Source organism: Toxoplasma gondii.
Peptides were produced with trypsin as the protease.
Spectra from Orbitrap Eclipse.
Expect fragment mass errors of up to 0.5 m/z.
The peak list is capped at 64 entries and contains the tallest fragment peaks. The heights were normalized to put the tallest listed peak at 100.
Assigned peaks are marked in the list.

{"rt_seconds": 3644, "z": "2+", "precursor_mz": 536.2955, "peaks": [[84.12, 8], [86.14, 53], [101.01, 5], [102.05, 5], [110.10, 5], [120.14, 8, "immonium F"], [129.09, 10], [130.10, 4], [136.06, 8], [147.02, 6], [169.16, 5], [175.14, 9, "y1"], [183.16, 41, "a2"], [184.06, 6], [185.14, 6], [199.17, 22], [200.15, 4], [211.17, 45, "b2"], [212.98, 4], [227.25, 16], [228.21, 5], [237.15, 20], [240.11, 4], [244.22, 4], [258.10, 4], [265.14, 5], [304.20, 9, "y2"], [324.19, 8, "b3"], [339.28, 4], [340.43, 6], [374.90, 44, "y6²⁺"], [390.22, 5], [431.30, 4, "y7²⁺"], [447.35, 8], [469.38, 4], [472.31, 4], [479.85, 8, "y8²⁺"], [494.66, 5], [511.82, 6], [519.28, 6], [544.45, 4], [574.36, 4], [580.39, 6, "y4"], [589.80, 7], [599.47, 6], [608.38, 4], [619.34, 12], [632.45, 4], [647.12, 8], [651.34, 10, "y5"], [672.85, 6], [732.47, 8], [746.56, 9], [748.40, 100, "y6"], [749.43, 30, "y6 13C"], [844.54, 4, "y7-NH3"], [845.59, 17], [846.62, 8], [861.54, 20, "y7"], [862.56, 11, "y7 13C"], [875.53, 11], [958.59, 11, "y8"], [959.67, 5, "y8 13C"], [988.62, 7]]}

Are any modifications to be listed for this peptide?
No, none.

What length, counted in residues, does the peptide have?
Length: 9 residues.

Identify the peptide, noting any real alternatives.
LPLPAFEER
Match confidence: firm